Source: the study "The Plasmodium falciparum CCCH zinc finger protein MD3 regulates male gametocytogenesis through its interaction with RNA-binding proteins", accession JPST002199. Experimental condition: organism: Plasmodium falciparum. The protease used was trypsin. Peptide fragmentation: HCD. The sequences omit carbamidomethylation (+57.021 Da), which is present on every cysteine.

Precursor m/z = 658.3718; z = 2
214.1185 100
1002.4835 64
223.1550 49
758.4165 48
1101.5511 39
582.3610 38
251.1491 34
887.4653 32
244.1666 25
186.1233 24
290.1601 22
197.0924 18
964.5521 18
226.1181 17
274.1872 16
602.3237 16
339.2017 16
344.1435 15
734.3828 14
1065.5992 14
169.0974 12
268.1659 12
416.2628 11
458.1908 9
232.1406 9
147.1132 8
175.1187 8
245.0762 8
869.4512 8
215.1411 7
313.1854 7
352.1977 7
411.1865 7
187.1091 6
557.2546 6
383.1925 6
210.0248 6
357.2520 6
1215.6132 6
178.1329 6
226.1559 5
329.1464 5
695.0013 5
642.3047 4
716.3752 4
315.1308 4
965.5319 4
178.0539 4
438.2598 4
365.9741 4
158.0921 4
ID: HITPDAVPQLPK (high, 99%)
Mods: none
Error: -0.4 ppm
Share of listed intensity explained: 31%
Bond coverage: 6 of 11
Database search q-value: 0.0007
Measured neutral mass: 1314.729 Da
Residues whose order the peaks leave open: H1-I2, P4-V7, P8-Q9
Interpreted peaks:
147.1132 → y1
244.1666 → y2
357.2520 → y3
582.3610 → y5
964.5521 → y9
1065.5992 → y10
251.1491 → b2
352.1977 → b3
734.3828 → b7
226.1559 → y2-H2O
716.3752 → b7-H2O
223.1550 → a2
268.1659 → internal AVP
339.2017 → internal PQL
383.1925 → internal PDAV